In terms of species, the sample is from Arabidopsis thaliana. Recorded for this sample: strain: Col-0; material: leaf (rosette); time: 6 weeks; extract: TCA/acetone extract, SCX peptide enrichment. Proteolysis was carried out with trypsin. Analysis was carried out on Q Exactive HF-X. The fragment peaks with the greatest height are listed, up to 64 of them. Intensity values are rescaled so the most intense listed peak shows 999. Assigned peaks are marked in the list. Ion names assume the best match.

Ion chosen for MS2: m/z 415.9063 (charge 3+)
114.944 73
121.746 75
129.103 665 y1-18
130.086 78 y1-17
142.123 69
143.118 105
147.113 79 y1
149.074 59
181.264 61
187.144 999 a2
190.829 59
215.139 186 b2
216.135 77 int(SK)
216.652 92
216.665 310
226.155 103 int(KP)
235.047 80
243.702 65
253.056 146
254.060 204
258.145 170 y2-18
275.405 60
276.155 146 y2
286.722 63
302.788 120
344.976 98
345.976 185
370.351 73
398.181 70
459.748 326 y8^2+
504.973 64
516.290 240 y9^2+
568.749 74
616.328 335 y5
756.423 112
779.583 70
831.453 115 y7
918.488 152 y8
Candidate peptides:
* TIISSKPKDEK, 0.99
Mods: none | Chemical formula: C54H96N14O19 | Monoisotopic mass: 1244.6976 Da | Explained intensity: 61% | Bond coverage: 6 of 10 | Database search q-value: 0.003 | Measured neutral mass: 1244.697 Da | Specificity: one end was not made by the enzyme | Residues the ladder does not order: T1-I2, S5-K6, P7-D9